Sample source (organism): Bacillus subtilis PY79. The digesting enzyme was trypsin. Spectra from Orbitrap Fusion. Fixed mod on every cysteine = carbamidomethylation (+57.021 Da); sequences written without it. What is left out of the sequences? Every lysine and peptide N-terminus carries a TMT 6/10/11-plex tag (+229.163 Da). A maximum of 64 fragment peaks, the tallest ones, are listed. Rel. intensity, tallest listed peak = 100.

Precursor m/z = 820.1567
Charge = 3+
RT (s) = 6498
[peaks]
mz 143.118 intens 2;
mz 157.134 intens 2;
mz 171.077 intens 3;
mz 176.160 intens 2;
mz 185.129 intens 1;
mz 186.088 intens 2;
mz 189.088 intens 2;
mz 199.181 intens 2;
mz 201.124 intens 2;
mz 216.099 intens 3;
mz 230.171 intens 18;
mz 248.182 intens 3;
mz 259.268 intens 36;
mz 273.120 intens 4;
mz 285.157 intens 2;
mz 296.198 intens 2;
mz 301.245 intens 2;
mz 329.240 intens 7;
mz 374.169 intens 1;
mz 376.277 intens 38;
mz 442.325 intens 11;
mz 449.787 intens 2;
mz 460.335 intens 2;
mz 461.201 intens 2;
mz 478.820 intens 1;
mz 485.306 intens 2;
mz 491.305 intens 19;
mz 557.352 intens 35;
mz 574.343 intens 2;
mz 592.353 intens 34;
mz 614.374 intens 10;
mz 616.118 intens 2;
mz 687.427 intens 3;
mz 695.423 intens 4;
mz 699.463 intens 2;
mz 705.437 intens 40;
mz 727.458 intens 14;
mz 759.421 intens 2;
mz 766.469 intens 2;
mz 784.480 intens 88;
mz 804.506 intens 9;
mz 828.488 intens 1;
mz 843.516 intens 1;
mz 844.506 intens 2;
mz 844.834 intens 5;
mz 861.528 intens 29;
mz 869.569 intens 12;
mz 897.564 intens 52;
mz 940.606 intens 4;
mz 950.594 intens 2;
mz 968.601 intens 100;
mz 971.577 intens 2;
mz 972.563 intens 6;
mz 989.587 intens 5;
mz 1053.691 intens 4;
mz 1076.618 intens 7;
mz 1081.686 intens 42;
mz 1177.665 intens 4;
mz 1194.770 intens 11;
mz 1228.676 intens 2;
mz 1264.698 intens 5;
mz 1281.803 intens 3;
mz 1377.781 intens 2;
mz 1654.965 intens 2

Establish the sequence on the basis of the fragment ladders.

The neutral mass is 2457.448 Da for the 3+ precursor at m/z 820.1567.

The y ions, taken from the C-terminus, build up from water plus a proton (19.018):
y1 376.277: +357.259 = K(+229.16)
y2 491.305: +115.028 = D
y3 592.353: +101.048 = T
y4 705.437: +113.084 = L/I
y5 804.506: +99.069 = V
y6 861.528: +57.022 = G
y7 989.587: +128.059 = Q
y8 1076.618: +87.031 = S
y9 1177.665: +101.047 = T
y10 1264.698: +87.033 = S
y11 1377.781: +113.083 = L/I
Last y ion to whole peptide (MH+): 1080.67 = a stretch of undetermined residues

The b ladder begins at 1.007 (a proton) and is read from the N-terminus:
b1 329.240: +328.233 = V with the terminal +229.16
b2 442.325: +113.085 = L/I
b3 557.352: +115.027 = tentatively D
b4 614.374: +57.022 = G
b5 727.458: +113.084 = L/I
b6 784.480: +57.022 = G
b7 897.564: +113.084 = L/I
b8 968.601: +71.037 = A
b9 1081.686: +113.085 = L/I
b10 1194.770: +113.084 = L/I
b11 1281.803: +87.033 = S
b 1654.965: +373.162 = a stretch of undetermined residues

Reading, N- to C-terminus: VL[115.027 Da]GLGLALLSTSQGVLTDK (unresolved stretches are given as masses). Any L could be I.

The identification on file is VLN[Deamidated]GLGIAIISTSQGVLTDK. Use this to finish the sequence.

The gap of 115.027 is N[Deamidated], calculated 115.027.
Its calculated mass is 2457.446 Da, and the precursor gives 2457.448.

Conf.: almost certain
Peak annotations: 157.134 = int. IA-28 | 171.077 = int. ST-18 | 185.129 = int. IA | 186.088 = int. QG | 189.088 = int. ST | 201.124 = int. IS | 216.099 = int. SQ | 230.171 = intact tag | 273.120 = int. SQG | 285.157 = int. QGV | 301.245 = a1 | 329.240 = b1 | 374.169 = int. TSQG | 376.277 = y1 | 442.325 = b2 | 491.305 = y2 | 557.352 = b3 | 574.343 = y3-18 | 592.353 = y3 | 614.374 = b4 | 687.427 = y4-18 | 699.463 = a5 | 705.437 = y4 | 727.458 = b5 | 766.469 = b6-18 | 784.480 = b6 | 804.506 = y5 | 843.516 = y6-18 | 844.506 = y6-17 | 861.528 = y6 | 869.569 = a7 | 897.564 = b7 | 940.606 = a8 | 950.594 = b8-18 | 968.601 = b8 | 971.577 = y7-18 | 972.563 = y7-17 | 989.587 = y7 | 1053.691 = a9 | 1076.618 = y8 | 1081.686 = b9 | 1177.665 = y9 | 1194.770 = b10 | 1264.698 = y10 | 1281.803 = b11 | 1377.781 = y11 | 1654.965 = b15